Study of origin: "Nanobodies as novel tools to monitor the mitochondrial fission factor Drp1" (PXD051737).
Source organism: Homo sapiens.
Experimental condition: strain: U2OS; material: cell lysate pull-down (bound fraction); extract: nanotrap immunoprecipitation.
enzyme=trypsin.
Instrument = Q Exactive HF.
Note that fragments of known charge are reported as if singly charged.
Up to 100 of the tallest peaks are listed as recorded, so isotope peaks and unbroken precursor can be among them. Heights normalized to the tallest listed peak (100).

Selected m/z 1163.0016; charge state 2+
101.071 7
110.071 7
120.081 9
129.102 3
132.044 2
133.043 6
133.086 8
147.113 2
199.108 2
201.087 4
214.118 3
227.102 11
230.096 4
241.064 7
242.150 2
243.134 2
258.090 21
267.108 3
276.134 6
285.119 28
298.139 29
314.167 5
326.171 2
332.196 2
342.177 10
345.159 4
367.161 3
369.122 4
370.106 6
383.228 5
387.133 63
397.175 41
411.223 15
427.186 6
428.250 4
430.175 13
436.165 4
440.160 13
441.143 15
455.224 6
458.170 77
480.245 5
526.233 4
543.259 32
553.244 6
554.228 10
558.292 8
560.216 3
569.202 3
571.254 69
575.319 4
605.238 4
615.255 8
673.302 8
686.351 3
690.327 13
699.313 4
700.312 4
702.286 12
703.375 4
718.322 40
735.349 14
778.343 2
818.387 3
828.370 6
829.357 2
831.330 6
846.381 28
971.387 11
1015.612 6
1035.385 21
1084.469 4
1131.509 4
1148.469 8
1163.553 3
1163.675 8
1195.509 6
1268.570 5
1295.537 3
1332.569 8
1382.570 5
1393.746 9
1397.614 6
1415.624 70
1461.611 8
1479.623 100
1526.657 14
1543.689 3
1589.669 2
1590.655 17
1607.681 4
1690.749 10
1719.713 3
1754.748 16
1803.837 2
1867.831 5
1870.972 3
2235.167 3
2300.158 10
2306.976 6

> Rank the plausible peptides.
C[+57.0215]PEALFQPSFLGM[+15.9949]ESC[+57.0215]GIHE
ID confidence: 99%

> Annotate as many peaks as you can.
{"285.119": "y2", "455.224": "y4", "615.255": "y5", "702.286": "y6", "831.330": "y7", "1035.385": "y9", "1148.469": "y10", "1295.537": "y11", "1382.570": "y12", "1479.623": "y13", "1607.681": "y14", "1754.748": "y15", "1867.831": "y16", "258.090": "b2", "387.133": "b3", "458.170": "b4", "571.254": "b5", "718.322": "b6", "846.381": "b7", "267.108": "y2-H2O", "971.387": "y9-CH4SO", "1084.469": "y10-CH4SO", "1415.624": "y13-CH4SO", "1461.611": "y13-H2O", "1543.689": "y14-CH4SO", "1589.669": "y14-H2O", "1590.655": "y14-NH3", "1690.749": "y15-CH4SO", "1803.837": "y16-CH4SO", "369.122": "b3-H2O", "440.160": "b4-H2O", "553.244": "b5-H2O", "700.312": "b6-H2O", "828.370": "b7-H2O", "829.357": "b7-NH3", "133.043": "a1", "230.096": "a2", "430.175": "a4", "543.259": "a5", "690.327": "a6", "818.387": "a7", "199.108": "int PE-CO", "201.087": "int EA", "227.102": "int PE", "276.134": "int FQ", "298.139": "int PEA", "332.196": "int ALF", "411.223": "int PEAL", "558.292": "int PEALF", "686.351": "int PEALFQ", "101.071": "immonium Q", "110.071": "immonium H", "120.081": "immonium F"}

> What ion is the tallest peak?
m/z 1479.623 = y13; the last 13 residues (PSFLGMESCGIHE), charge 1+.

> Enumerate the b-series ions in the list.
b2, b3, b4, b5, b6 and b7.